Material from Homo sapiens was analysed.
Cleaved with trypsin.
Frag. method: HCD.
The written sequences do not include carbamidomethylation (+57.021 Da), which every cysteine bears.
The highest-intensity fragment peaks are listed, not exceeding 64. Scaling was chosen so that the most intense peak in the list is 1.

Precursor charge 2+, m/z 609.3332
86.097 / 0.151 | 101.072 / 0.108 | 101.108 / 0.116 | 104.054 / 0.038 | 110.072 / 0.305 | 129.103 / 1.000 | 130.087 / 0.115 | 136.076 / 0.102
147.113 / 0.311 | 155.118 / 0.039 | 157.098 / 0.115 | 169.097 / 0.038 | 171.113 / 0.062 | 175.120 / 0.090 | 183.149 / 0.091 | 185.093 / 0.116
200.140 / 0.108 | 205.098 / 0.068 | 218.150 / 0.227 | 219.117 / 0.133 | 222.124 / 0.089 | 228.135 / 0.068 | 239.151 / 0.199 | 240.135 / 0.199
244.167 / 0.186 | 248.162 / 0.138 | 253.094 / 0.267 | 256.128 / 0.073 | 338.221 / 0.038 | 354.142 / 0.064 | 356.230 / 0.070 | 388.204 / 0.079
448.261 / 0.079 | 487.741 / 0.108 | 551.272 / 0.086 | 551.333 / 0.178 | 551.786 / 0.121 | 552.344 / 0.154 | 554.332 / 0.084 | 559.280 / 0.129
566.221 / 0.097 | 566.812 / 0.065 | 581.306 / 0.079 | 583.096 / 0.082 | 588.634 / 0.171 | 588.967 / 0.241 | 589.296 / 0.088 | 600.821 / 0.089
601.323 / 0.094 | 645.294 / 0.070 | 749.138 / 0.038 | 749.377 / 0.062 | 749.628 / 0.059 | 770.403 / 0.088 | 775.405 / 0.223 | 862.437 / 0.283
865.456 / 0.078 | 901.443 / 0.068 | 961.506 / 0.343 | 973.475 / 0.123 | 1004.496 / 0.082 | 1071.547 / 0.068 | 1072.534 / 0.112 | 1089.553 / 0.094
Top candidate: KQVSPTEMVAK 99%
Error: +2.7 ppm
Stretches of unproven order: P5-E7
Ions assigned: {"imm Q": 101.072, "a1": 101.108, "imm M": 104.054, "y1-H2O": 129.103, "y1-NH3": 130.087, "y1": 147.113, "y2-H2O": 200.140, "y2": 218.150, "b2-H2O": 239.151, "b2-NH3": 240.135, "b3-H2O": 338.221, "b3": 356.230, "y7(2+)": 388.204, "y4": 448.261, "parent-NH3(2+)": 600.821, "parent-NH3(2+) isotope": 601.323, "b7": 770.403, "y7": 775.405, "y8": 862.437, "b8": 901.443, "y9": 961.506, "b10": 1071.547, "y10-NH3": 1072.534, "y10": 1089.553}